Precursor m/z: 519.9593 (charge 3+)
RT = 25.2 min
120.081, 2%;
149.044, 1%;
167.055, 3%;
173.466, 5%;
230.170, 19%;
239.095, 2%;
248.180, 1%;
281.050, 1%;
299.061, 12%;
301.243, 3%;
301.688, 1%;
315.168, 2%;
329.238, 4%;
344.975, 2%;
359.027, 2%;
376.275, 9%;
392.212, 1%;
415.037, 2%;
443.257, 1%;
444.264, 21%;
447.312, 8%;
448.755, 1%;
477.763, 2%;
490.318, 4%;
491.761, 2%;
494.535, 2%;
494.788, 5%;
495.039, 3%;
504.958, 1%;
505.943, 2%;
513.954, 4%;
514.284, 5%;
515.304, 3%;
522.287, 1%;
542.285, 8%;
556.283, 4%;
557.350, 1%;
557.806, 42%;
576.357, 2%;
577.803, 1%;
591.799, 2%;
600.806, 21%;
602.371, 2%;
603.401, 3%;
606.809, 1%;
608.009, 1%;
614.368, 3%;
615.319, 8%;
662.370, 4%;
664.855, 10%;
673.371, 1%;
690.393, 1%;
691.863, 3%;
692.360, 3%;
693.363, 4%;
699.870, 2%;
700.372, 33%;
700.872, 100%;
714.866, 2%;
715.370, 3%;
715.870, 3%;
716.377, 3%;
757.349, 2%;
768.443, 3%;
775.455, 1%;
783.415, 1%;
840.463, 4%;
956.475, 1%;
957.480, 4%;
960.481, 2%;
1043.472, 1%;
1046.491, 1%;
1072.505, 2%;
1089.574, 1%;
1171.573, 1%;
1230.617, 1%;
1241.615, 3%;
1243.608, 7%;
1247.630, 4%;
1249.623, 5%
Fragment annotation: no assignments
Candidate: no reliable match

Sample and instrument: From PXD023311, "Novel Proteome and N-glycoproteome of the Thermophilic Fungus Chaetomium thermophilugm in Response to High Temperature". The sample analysed here came from Thermochaetoides thermophila. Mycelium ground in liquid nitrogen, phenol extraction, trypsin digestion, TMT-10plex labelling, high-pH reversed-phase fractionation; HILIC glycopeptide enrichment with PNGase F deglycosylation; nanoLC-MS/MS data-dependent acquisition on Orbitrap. The sample: strain: CGMCC 3.17990; material: mycelium; medium: CCM medium; time: 3 days growth; temperature: 30, 50 and 55 °C mixed in one TMT set; fraction: 3. The proteins underwent trypsin digestion. MS instrument: Q Exactive Plus | fragmentation: HCD.